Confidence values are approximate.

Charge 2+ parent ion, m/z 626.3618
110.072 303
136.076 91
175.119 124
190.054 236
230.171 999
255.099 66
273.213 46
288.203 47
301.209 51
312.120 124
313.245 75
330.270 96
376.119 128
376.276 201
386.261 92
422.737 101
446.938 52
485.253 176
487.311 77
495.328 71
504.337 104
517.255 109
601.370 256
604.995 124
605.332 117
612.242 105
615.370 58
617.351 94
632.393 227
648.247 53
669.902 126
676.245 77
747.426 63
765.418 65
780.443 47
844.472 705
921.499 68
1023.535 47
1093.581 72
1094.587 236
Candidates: {"[+229.1629]-TGVTC[+57.0215]QK[+229.1629]": 0.90}
Modifications: a TMT 6/10/11-plex tag on the N-terminus, carbamidomethylation on C5 and a TMT 6/10/11-plex tag on K7; Formula: C47[13C]8H96N12[15N]2O16S; Theoretical neutral mass: 1250.7059 Da; Error: +2.6 ppm; Backbone bonds with an ion: 4 of 6; From protein: Plasminogen (Plg, Q01177); Protein positions: 120-126; Species: Rattus norvegicus; Neutral mass: 1250.709 Da
Fragment annotation: 376.276 (y1+), 504.337 (y2+), 765.418 (y4+), 921.499 (y6+), 487.311 (b3+), 617.351 (prec-H2O++), 230.171 (intact tag)

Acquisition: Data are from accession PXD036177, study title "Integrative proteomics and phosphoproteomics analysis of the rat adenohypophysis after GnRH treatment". Organism: Rattus norvegicus. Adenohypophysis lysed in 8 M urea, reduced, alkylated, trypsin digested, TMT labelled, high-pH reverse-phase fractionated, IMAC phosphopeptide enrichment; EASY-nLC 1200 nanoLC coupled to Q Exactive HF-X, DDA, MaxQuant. Conditions of this sample: material: adenohypophysis; multiplexed conditions: negative control and GnRH (gonadorelin) treated. The peptides result from digestion with trypsin. Fragmentation was carried out by HCD.